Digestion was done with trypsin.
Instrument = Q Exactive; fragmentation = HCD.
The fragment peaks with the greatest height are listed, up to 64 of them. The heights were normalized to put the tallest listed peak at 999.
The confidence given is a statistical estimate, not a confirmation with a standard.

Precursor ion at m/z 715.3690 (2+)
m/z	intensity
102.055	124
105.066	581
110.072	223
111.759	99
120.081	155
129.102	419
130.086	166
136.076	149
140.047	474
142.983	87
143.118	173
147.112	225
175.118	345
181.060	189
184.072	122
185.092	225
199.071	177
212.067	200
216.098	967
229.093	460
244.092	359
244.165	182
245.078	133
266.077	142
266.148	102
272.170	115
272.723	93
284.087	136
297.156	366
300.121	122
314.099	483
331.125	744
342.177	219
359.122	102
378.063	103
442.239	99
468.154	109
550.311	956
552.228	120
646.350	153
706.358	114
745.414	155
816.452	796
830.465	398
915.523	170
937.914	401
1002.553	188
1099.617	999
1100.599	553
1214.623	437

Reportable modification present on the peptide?
No, none.

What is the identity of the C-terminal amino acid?
Lysine (K)

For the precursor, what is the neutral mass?
1428.723 Da, the result of (m/z minus 1.00728) times 2.

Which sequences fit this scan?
{"SQDPSVANNVSALK": 0.99}

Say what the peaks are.
1099.62 y11; 216.10 b2; 550.31 y11^2+; 816.45 y8; 331.13 b3; 314.10 b3-17; 229.09 NN internal; 1214.62 y12; 129.10 y1-18; 244.09 QD internal; 185.09 PS internal; 147.11 y1; 1002.55 y10; 199.07 b2-17; 915.52 y9; 130.09 y1-17; 745.41 y7; 300.12 DPS internal; 706.36 precursor-18^2+

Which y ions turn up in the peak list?
y1, y7, y8, y9, y10, y11 and y12.

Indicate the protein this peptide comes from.
Tetratricopeptide repeat protein 27 (NEMVEDRAFT_v1g180393, A7RP58), residues 509 to 522.

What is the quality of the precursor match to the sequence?
Taking 715.3677 as the calculated m/z, the error equals +1.8 ppm.

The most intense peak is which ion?
You are looking at y11 at m/z 1099.617, which corresponds to the last 11 residues (PSVANNVSALK), charge 1+.